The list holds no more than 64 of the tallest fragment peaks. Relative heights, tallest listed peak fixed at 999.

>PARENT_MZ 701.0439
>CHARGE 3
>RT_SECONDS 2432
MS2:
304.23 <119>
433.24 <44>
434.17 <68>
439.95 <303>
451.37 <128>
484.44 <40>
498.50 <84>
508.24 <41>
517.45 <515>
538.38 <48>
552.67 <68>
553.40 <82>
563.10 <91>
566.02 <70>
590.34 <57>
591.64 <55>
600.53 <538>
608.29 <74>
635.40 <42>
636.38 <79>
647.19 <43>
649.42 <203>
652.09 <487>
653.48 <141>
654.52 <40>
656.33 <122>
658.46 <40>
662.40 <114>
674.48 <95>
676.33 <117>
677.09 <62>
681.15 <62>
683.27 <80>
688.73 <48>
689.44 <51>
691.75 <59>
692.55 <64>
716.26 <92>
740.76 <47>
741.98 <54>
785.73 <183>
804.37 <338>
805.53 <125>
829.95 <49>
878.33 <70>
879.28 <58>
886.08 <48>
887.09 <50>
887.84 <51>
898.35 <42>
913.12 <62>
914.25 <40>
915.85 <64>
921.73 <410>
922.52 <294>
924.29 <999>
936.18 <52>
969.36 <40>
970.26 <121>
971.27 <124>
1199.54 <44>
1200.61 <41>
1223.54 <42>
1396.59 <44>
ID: (+304.21)-ESSPVPS(+79.97)PTLDRK(+304.21) - probable, 90% / (+304.21)-ESSPVPSPT(+79.97)LDRK(+304.21) - outside chance, 5%
Modifications: a TMTpro tag on the N-terminus, phosphorylation on S7 and a TMTpro tag on K13; Molecular formula: C76[13C]14H152N19[15N]4O31P; Calculated monoisotopic mass: 2100.1113 Da; Mass error: -0.7 ppm; Matched intensity: 29%; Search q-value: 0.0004; Protein match: Spectrin beta chain, non-erythrocytic 1 (Sptbn1, Q62261)
Peak assignments (top candidate): y2^2+ (304.23) | y6^2+ (517.45) | y8^2+ (649.42) | b1 (434.17) | b3 (608.29) | b5 (804.37) | y11-H3PO4^2+ (741.98) | y12-H3PO4^2+ (785.73) | y1 or b6^2+ (451.37) | y8-H3PO4^2+ or y7^2+ (600.53) | b5 iso1 (805.53)

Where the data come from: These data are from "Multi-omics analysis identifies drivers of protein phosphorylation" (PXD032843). The sample material stems from Mus musculus. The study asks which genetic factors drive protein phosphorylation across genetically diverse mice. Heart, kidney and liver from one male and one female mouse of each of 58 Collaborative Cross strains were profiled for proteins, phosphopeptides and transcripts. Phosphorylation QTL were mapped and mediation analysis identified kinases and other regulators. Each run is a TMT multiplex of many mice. Conditions of this sample: strain: Collaborative Cross strains (mixed in multiplex); material: kidney; treatment: fasted 6 hours; extract: Fe-NTA phosphopeptide enrichment; multiplexed samples: male and female mice of 58 Collaborative Cross strains plus pooled reference. Digest: trypsin. Note that fragmentation was by CID. Fragment m/z values are accurate only to about 0.5.